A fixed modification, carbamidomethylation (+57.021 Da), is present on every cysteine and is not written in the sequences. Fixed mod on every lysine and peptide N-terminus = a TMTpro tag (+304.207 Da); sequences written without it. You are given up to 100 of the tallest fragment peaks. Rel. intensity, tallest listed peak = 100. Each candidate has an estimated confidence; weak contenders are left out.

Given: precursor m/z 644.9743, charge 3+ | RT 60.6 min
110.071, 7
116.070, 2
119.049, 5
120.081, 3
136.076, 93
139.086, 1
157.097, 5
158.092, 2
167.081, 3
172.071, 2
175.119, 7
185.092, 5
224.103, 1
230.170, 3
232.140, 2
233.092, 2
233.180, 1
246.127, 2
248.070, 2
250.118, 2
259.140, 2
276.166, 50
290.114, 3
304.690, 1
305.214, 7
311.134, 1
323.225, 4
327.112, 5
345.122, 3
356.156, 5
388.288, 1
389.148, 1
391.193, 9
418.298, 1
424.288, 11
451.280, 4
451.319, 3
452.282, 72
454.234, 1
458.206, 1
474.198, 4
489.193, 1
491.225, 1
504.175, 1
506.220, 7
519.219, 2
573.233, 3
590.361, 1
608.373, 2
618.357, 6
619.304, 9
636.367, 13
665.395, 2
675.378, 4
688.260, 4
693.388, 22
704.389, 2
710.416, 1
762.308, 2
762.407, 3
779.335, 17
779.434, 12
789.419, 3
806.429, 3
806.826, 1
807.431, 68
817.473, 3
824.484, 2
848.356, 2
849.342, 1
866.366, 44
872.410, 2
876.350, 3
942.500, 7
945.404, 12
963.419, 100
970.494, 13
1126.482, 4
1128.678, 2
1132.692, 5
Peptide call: FPSGNYPSCLDDTR
Confidence in the match: 99%
PTMs: only the fixed ones
Precursor error: +0.1 ppm
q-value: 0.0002
Protein: Glutathione S-transferase LANCL1 (Lancl1, Q9QX69)
Residues: 256-269
Precursor neutral mass: 1931.901 Da
Order taken from the database: P2-S3
Annotated peaks:
175.12,y1
276.17,y2
391.19,y3
506.22,y4
619.30,y5
779.34,y6
866.37,y7
963.42,y8
1126.48,y9
452.28,b1
636.37,b3
693.39,b4
807.43,b5
970.49,b6
158.09,y1-17
259.14,y2-17
489.19,y4-17
762.31,y6-17
848.36,y7-18
849.34,y7-17
945.40,y8-18
618.36,b3-18
675.38,b4-18
789.42,b5-18
424.29,a1
608.37,a3
665.40,a4
779.43,a5
942.50,a6
157.10,internal-PS-28
167.08,internal-PS-18
172.07,internal-GN
185.09,internal-PS
248.07,internal-SC
327.11,internal-PSC-18
345.12,internal-PSC
356.16,internal-PSGN
389.15,internal-CLD
458.21,internal-PSCL
504.18,internal-CLDD
519.22,internal-PSGNY
573.23,internal-PSCLD
688.26,internal-PSCLDD
120.08,F immonium
136.08,Y immonium
305.21,tag ion

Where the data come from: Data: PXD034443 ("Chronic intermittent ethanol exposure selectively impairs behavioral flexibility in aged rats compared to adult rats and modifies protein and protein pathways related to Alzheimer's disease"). Species sampled: Rattus norvegicus. Proteins were digested with trypsin. Instrument for these spectra: Q Exactive HF.